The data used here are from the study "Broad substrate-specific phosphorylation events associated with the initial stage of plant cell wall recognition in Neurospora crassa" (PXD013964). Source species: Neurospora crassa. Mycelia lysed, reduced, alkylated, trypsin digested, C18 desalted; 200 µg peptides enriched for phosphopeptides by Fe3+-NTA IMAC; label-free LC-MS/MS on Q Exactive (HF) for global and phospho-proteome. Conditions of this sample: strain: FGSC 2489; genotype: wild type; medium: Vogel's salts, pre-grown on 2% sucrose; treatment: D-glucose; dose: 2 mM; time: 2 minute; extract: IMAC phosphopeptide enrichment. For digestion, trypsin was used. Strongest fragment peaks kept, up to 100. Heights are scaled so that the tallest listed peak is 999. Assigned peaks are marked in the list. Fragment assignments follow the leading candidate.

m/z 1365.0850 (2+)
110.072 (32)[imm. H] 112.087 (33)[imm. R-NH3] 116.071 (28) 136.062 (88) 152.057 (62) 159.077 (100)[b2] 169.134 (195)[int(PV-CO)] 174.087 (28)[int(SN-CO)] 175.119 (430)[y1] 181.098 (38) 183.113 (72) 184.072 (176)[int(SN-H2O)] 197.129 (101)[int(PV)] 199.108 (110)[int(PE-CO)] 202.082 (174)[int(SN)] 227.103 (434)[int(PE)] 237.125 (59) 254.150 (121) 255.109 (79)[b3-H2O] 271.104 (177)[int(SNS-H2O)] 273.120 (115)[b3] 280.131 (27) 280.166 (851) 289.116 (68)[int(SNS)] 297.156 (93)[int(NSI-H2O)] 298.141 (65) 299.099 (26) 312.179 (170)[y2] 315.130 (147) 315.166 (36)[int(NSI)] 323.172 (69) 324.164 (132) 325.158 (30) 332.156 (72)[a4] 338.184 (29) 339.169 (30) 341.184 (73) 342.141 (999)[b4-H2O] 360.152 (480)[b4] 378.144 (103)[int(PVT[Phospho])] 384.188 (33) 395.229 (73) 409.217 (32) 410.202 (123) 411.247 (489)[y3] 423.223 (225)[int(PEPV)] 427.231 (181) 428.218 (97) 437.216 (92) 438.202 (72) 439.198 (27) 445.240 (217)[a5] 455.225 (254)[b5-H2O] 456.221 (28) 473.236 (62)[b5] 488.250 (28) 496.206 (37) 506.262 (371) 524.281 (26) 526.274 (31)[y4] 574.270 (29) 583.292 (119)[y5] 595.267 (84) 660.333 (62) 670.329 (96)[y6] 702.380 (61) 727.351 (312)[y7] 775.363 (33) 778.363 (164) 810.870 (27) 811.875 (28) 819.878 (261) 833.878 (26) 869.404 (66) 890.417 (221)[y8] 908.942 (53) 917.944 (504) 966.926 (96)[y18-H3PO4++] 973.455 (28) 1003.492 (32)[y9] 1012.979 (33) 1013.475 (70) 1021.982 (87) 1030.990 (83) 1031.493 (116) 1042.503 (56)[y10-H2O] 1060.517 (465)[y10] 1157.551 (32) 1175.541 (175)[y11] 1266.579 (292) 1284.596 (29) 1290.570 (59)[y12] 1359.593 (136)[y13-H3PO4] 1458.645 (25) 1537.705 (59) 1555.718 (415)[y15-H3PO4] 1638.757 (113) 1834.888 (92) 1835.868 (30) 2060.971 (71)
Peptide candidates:
- ASNSIPEPVT[Phospho]PVS[Phospho]DDGLYGSGDVHR	very high, 99%
PTMs: phosphorylation on T10 and phosphorylation on S13
Molecular formula: C109H171N31O47P2
Matched intensity: 57%
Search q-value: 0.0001